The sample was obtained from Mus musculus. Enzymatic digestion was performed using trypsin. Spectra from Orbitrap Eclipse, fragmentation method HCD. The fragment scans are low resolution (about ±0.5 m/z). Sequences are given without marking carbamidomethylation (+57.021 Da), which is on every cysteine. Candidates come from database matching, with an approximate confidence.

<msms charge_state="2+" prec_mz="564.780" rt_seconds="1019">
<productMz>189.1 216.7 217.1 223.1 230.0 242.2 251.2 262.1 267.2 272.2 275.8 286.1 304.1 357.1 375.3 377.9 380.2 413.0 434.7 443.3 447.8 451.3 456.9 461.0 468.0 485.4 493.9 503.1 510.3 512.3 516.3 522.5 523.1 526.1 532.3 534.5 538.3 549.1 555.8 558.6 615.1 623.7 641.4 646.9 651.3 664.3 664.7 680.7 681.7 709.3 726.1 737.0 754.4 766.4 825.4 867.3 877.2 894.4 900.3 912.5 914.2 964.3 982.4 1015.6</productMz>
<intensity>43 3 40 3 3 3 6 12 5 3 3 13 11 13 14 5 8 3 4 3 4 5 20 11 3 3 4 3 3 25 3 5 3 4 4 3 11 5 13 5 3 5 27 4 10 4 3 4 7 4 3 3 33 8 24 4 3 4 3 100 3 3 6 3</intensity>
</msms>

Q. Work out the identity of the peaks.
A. y8 (912.5) | a2 (189.1) | b2 (217.1) | y6 or b7 (754.4) | y5 (641.4) | y4 (512.3) | y7 (825.4) | y8^2 (456.9) | y3 or b4 (375.3) | b4-H2O (357.1) | b3-H2O (286.1) | p-H2O^2 (555.8) | y2 (262.1) | b3 (304.1) | b9 (982.4)

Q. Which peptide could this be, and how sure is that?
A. SESAIEHIDK [99%]

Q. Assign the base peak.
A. The ion at m/z 912.5 is y8, corresponding to the last 8 residues (SAIEHIDK), charge 1+.

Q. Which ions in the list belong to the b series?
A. b2, b3 and b9.